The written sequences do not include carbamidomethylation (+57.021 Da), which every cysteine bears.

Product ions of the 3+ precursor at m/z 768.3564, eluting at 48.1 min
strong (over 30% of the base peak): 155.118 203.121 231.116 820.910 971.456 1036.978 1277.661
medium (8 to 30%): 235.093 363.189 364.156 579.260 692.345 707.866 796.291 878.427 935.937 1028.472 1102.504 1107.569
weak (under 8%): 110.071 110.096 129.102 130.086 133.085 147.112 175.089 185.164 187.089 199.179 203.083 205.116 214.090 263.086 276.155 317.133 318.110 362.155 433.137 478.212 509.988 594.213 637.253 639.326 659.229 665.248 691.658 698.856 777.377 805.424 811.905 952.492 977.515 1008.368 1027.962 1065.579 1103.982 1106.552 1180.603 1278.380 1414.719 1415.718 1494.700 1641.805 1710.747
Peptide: VMMADDPEHPDLFLLTDSEK
How sure: confident
Molecular formula: C100H155N23O35S2; Matched intensity: 79%; Cleavages seen: 18 of 19; From protein: Ras-specific guanine nucleotide-releasing factor RalGPS2 (RALGPS2, Q86X27); Location: 524-543; Residues whose order the peaks leave open: P7-E8
Fragment ions: y1 = 147.11; y2 = 276.16; y3 = 363.19; y4 = 478.21; y5 = 579.26; y6 = 692.35; y7 = 805.42; y8 = 952.49; y9 = 1065.58; y10 = 1180.60; y11 = 1277.66; y11++ = 639.33; y12 = 1414.72; y12++ = 707.87; y14++ = 820.91; y15++ = 878.43; y16++ = 935.94; y17++ = 971.46; y18++ = 1036.98; y19++ = 1102.50; b2 = 231.12; b3 = 362.16; y1-H2O = 129.10; y1-NH3 = 130.09; y12-H2O++ = 698.86; y14-H2O++ = 811.91; y18-H2O++ = 1027.96; y18-NH3++ = 1028.47; a2 = 203.12; int(MA-CO) = 175.09; int(MA) = 203.08; int(MM-CO) = 235.09; int(MM) = 263.09; int(MAD) = 318.11; int(MADD) = 433.14; immonium H = 110.07; y12 isotope = 1415.72

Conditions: Sampled organism(s): Homo sapiens. Method used for fragmentation: HCD.